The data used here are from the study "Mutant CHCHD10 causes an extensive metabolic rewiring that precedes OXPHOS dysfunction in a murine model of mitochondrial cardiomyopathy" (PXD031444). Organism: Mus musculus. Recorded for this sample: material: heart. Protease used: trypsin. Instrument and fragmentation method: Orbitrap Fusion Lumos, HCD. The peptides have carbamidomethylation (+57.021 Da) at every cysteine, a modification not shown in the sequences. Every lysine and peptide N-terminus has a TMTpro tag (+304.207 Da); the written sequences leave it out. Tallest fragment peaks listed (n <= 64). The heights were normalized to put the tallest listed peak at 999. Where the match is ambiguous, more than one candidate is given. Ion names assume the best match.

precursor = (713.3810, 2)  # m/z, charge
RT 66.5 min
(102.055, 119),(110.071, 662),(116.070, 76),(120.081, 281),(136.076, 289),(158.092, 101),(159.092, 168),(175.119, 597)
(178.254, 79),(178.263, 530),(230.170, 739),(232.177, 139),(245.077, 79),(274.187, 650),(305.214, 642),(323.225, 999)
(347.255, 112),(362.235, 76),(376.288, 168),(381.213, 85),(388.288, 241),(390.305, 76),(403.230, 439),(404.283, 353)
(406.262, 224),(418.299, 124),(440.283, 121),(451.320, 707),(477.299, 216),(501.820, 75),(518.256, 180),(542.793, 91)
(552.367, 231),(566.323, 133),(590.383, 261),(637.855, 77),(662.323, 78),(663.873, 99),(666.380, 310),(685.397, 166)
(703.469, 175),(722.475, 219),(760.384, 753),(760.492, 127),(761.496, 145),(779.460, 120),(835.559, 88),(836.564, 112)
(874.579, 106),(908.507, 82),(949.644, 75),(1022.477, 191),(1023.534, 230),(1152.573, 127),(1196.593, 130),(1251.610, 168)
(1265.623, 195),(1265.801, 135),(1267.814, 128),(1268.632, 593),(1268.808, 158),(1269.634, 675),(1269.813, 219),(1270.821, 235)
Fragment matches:
* 102.055 = immonium E
* 120.081 = immonium F
* 158.092 = y1-NH3
* 175.119 = y1
* 274.187 = y2
* 305.214 = cleaved tag
* 376.288 = a1
* 403.230 = y3
* 404.283 = b1
* 518.256 = y4
* 666.380 = b3
* 760.384 = y6
* 779.460 = b4
* 908.507 = b5
* 1022.477 = y8
* 1023.534 = b6
* 1152.573 = b7
Putative peptide: VFDLEDEVR
How sure: secure, 99%
Theoretical neutral mass: 1424.7472 Da; Precursor mass error: +0.2 ppm; Explained intensity: 33%; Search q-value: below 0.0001; Organism: Mus musculus; Neutral mass: 1424.747 Da